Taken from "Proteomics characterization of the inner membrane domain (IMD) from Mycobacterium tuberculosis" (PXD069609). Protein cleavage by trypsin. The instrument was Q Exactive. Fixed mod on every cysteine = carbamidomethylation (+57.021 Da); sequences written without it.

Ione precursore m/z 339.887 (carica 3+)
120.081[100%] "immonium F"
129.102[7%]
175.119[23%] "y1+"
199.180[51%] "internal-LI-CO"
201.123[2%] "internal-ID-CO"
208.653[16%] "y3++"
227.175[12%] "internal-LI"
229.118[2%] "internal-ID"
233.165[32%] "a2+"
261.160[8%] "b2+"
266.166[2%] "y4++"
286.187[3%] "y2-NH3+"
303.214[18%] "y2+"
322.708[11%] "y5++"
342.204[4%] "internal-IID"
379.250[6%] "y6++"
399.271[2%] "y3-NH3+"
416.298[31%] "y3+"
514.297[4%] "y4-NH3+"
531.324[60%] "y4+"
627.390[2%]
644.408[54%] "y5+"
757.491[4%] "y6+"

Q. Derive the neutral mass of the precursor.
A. Evaluating 3 × (m/z − 1.00728) gives 1016.639 Da.

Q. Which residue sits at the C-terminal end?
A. That is arginine (R).

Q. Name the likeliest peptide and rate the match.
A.
- FLIIDLKR | 0.99